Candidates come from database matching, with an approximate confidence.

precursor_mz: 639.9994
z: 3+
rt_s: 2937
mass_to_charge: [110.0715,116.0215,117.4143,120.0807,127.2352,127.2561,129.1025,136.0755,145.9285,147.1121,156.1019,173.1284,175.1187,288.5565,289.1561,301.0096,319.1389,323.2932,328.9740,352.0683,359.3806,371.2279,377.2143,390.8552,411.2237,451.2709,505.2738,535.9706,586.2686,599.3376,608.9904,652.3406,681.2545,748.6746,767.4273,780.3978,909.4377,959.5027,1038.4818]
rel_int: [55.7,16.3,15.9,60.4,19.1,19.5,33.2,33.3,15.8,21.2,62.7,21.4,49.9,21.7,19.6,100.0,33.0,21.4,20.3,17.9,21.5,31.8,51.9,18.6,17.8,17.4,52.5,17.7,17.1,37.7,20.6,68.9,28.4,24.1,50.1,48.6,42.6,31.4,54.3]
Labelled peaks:
| m/z | ion |
|---|---|
| 175.12 | y1 +R |
| 377.21 | y3 +TT |
| 505.27 | y4 +Q |
| 652.34 | y5 +F |
| 780.40 | y6 +Q |
| 909.44 | y7 +E |
| 1038.48 | y8 +E |
| 371.23 | b3 +VAK(lac) |
| 599.34 | b5 +VE |
| 767.43 | b7 +PA |
| 959.50 | parent 2+ |
| 411.22 | int EPAL |
| 120.08 | imm F |
Plausible peptides:
1. VAK(lac)VEPALEEQFQTTR (85%)
Mods: lactylation on K3 | Calculated monoisotopic mass: 1916.9844 Da | Precursor mass error: -4.2 ppm | Matched intensity: 46% | Bond coverage: 10 of 15 | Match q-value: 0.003 | Precursor neutral mass: 1916.976 Da

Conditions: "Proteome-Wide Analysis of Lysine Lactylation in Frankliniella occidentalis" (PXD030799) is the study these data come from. This one is from Frankliniella sp. BIOUG14947-G11. Conditions of this sample: material: whole insect; extract: anti-lactyllysine immunoaffinity enrichment. The protease used was trypsin. Mass spectrometer Q Exactive HF, fragmentation HCD.